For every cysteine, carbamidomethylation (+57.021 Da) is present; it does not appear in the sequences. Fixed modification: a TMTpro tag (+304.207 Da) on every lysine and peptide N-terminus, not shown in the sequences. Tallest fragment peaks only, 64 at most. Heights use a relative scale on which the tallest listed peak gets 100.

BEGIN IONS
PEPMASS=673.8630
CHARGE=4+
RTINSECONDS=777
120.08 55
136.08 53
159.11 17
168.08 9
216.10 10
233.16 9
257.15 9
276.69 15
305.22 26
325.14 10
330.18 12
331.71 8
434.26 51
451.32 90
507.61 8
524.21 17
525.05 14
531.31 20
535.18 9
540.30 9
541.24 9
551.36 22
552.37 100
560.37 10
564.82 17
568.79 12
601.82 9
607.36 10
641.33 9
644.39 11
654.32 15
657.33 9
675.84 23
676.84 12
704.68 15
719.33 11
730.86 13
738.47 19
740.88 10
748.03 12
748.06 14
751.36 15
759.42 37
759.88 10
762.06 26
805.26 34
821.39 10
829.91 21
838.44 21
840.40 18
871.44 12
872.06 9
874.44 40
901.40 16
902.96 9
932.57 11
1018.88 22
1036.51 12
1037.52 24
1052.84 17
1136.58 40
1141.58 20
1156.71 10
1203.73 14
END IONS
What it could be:
  EPLDDYVNTQGASLFSVTK 99%
Molecular formula: C108[13C]14H192N24[15N]4O39 | Share of listed intensity explained: 49% | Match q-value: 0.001 | Protein match: Plasminogen (PLG, P00747) | Taxon: Homo sapiens | Observed mass: 2691.423 Da | Cleavage: one end was not made by the enzyme | Stretches of unproven order: N8-Q10, A12-F15, S16-V17
What each peak is:
  451.32 y1
  552.37 y2
  276.69 y2 2+
  738.47 y4
  1156.71 y8
  607.36 y9 2+
  434.26 b1
  531.31 b2
  644.39 b3
  759.42 b4
  874.44 b5
  1037.52 b6
  1136.58 b7
  216.10 internal NT
  120.08 imm F
  136.08 imm Y
  305.22 intact tag

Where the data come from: Sample: Homo sapiens. Proteolysis was carried out with trypsin. Instrument: Orbitrap Astral, HCD.